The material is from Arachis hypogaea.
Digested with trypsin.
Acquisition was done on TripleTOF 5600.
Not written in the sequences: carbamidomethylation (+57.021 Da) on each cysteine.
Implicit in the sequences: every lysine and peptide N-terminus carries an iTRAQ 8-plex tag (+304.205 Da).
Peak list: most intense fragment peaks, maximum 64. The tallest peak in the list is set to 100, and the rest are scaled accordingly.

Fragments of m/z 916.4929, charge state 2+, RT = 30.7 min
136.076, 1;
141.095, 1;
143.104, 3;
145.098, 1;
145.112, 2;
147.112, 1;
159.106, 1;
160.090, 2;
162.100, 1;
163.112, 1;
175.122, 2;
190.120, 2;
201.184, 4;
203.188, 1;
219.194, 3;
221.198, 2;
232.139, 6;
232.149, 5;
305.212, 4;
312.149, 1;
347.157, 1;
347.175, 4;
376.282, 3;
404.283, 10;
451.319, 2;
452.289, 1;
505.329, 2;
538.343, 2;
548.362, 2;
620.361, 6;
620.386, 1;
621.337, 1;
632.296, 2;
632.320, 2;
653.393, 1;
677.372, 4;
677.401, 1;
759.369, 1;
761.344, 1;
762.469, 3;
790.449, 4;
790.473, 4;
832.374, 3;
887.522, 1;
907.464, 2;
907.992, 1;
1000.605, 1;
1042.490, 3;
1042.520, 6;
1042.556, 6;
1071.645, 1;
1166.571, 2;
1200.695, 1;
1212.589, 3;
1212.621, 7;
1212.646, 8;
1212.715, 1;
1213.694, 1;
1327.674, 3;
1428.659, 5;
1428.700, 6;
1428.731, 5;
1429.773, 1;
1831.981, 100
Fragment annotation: {"y1": 175.122, "y2": 232.139, "y6": 632.296, "y7": 761.344, "y8": 832.374, "y10": 1042.520, "y12": 1212.621, "y13": 1327.674, "y14": 1428.700, "b1": 404.283, "b2": 505.329, "b3": 620.361, "b4": 677.372, "b5": 790.473, "b6": 887.522, "b7": 1000.605, "b8": 1071.645, "b9": 1200.695, "a1": 376.282, "a5": 762.469, "precursor-NH3^2": 907.992, "precursor": 1831.981, "intact tag": 305.212}
Top candidate: VTDGLPLAEGLDDGR
Confidence: very high
PTMs: only the fixed ones
Chemical formula: C71[13C]7H130N21[15N]O28
Monoisotopic mass: 1830.9630 Da
Mass error: +4.5 ppm
Matched intensity: 65%
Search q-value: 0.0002